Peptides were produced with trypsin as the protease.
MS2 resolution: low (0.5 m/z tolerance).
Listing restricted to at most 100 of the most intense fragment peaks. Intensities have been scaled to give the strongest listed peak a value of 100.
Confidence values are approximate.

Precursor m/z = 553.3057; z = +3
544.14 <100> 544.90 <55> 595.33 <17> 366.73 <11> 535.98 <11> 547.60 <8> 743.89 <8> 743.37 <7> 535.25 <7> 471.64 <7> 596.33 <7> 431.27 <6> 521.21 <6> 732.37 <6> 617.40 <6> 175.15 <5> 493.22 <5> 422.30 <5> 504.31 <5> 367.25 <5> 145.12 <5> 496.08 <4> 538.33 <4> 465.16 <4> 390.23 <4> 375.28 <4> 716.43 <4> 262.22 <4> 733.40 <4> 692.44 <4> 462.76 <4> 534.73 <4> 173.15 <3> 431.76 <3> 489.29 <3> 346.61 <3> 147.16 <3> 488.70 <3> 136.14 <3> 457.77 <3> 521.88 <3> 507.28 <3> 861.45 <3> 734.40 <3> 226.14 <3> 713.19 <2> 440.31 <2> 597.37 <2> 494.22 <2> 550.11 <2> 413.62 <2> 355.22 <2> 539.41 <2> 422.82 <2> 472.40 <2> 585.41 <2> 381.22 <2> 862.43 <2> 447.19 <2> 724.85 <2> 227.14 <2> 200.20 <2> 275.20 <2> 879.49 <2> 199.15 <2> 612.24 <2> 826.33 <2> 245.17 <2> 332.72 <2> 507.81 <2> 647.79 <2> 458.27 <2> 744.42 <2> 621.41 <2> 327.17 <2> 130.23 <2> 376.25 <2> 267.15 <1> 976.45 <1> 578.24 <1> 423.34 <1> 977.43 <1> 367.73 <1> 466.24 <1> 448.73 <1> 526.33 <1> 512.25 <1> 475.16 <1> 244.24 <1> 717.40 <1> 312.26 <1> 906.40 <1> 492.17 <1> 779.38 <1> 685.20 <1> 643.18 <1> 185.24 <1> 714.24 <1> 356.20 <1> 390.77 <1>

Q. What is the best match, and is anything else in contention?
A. TAPREHSYVLSAAKK
How sure: near certain, 99%

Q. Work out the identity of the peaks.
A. y1 at 147.16; y5 at 504.31; y6 at 617.40; y7 at 716.43; y8^2+ at 440.31; y13^2+ at 743.37; b2 at 173.15; b7^2+ at 390.23; y10-NH3^2+ at 544.14; a2 at 145.12; parent-H2O^3+ at 547.60; Y immonium at 136.14; y7 M+1 at 717.40

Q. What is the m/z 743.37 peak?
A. Assignment for m/z 743.37: y13^2+, i.e. the last 13 residues (PREHSYVLSAAKK), charge 2+.

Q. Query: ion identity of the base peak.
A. The annotation at m/z 544.14 is y10-NH3^2+, which stands for the last 10 residues (HSYVLSAAKK), charge 2+ after loss of ammonia.

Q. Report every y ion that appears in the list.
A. y1, y5, y6, y7, y8 and y13.

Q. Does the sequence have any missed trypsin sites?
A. Missed cleavage count: 2; located after R4 and K14.